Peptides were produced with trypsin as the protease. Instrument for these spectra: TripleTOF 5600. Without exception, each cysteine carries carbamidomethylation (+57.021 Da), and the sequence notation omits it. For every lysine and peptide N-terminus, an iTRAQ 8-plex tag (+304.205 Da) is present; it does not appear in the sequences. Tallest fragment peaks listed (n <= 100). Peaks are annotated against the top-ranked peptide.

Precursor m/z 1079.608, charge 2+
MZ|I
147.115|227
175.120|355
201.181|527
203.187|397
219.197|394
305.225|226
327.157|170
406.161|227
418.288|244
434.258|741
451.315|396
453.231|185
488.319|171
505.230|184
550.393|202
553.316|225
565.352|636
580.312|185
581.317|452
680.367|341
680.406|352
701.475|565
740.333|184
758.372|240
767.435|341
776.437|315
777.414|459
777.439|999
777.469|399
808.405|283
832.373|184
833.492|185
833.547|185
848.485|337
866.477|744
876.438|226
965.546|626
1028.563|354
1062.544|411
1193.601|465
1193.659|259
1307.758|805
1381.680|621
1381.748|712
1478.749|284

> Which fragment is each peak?
451.32: y(1) | 565.35: y(2) | 777.44: y(4) | 1062.54: y(7) | 1193.60: y(8) | 434.26: b(1) | 581.32: b(2) | 767.44: b(4) | 866.48: b(5) | 965.55: b(6) | 1381.75: b(10) | 1478.75: b(11) | 848.49: b(5)-H2O | 553.32: a(2)

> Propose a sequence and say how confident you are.
EFVSVVMGIDPDNK (confidence 99%)